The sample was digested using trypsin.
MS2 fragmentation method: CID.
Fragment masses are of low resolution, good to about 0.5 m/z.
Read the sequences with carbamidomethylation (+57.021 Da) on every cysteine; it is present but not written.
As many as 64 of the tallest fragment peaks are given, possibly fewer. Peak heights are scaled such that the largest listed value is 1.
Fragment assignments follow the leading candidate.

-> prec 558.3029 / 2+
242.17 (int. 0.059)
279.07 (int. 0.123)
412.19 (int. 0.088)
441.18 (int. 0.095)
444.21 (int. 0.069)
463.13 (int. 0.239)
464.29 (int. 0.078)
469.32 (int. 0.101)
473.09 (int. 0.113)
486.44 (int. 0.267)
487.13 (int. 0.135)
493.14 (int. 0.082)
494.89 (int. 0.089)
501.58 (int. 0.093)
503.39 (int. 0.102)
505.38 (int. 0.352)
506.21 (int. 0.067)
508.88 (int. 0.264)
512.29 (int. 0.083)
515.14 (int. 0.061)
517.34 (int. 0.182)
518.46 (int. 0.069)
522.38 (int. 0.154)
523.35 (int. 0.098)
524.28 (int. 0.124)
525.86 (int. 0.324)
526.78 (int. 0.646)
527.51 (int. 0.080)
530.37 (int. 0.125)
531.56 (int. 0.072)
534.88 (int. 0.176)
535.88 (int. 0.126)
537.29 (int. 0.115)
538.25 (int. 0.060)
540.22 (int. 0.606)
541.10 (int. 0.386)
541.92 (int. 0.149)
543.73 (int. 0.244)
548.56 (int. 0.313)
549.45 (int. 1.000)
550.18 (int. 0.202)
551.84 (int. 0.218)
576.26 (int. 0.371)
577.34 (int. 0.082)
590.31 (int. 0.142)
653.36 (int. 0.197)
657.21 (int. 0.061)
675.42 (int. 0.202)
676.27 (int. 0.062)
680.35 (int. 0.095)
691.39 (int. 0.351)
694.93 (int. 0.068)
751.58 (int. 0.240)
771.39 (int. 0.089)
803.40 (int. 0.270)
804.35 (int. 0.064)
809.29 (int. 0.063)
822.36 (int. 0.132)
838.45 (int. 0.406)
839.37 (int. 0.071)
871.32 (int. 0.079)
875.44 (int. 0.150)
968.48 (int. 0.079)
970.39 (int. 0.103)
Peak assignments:
- y(3), 463.13
- y(4), 576.26
- y(5), 675.42
- y(7), 803.40
- y(10)++, 508.88
- b(3), 242.17
- b(6), 441.18
- b(7), 540.22
- b(8), 653.36
- a(7), 512.29
- precursor-H2O++, 549.45
- y(3) isotope, 464.29
- y(4) isotope, 577.34
- y(5) isotope, 676.27
- y(7) isotope, 804.35
First choice: VAAAGAVICQR
ID confidence: very high
Alternative assignments: none
Calculated mass: 1114.5917 Da | Matched intensity: 32% | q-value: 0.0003 | Precursor neutral mass: 1114.591 Da